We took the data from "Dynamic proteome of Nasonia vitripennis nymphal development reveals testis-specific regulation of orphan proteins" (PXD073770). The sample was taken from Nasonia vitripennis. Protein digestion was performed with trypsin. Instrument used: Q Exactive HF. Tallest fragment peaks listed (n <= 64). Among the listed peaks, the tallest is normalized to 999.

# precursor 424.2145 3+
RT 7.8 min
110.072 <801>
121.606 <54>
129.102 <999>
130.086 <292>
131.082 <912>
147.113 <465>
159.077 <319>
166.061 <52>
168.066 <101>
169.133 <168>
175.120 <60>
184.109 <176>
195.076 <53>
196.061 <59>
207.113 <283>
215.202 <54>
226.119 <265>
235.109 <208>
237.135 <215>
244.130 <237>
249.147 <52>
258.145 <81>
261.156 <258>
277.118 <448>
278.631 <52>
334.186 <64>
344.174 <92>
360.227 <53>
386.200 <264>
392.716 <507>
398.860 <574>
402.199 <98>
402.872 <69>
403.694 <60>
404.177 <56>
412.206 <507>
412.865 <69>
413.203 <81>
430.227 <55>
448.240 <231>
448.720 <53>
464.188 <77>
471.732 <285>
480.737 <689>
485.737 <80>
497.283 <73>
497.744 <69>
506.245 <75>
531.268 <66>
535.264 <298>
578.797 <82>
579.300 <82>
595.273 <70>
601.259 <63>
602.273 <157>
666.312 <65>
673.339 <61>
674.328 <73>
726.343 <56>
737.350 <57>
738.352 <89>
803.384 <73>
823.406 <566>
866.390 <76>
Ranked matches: {"NPVHPNDHVNK": 0.99}
Mods: none
Calculated monoisotopic mass: 1269.6214 Da
Mass error: +0.2 ppm
Matched intensity: 57%
Bond coverage: 7 of 10
Fragment assignments: H immonium (110.072), y1-H2O (129.102), y1-NH3 (130.086), y2^2 (131.082), y1 (147.113), a2 (184.109), b2-NH3 (195.076), internal-VH (237.135), y2-NH3 (244.130), y4^2 (249.147), y2 (261.156), internal-PVH (334.186), y3 (360.227), y10^3 (386.200), y7-NH3^2 (403.694), y7^2 (412.206), internal-HPND (464.188), y8-H2O^2 (471.732), y8^2 (480.737), y4 (497.283), y10^2 (578.797), y10^2+i (579.300), y7 (823.406)